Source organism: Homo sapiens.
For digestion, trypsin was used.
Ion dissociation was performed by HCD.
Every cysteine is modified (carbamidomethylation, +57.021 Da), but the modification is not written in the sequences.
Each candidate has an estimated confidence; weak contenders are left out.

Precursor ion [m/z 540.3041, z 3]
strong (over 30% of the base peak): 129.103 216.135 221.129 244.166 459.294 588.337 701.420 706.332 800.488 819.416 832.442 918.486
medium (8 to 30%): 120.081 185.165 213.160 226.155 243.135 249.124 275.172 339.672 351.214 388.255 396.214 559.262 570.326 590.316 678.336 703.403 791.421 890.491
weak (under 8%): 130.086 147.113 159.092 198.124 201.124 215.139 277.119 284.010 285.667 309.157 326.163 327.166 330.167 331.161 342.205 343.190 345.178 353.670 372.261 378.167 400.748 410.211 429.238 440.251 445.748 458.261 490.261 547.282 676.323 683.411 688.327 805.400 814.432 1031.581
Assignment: WRESFIVLESKPK
Assignment confidence: very strong, 99%
Modified residues: none
Theoretical neutral mass: 1617.8879 Da
Error: +1.6 ppm
Intensity explained: 74%
Backbone bonds with an ion: 10 of 12
Protein: Vitrin (VIT, Q6UXI7)
Residues: 129-141
Organism: Homo sapiens
Neutral mass: 1617.890 Da
Peak assignments:
- imm(F), 120.08
- y1-H2O+, 129.10
- y1-NH3+, 130.09
- y1+, 147.11
- imm(W), 159.09
- int(IV-CO), 185.17
- int(SK-H2O), 198.12
- int(IV), 213.16
- int(LE-CO), 215.14
- int(SK), 216.14
- y2-H2O+, 226.16
- int(LE), 243.14
- y2+, 244.17
- y5-H2O++, 285.67
- b2-NH3+, 326.16
- int(ESK-H2O), 327.17
- int(LES), 330.17
- y6-H2O++, 342.21
- b2+, 343.19
- int(ESK), 345.18
- y6++, 351.21
- b5++, 353.67
- y3+, 372.26
- y7++, 400.75
- b6++, 410.21
- int(VLES), 429.24
- int(LESK), 458.26
- y4+, 459.29
- b4+, 559.26
- y5-H2O+, 570.33
- y5+, 588.34
- a5+, 678.34
- y6-H2O+, 683.41
- b5-H2O+, 688.33
- y6+, 701.42
- b5+, 706.33
- a6+, 791.42
- y7+, 800.49
- b6+, 819.42
- a7+, 890.49
- b7+, 918.49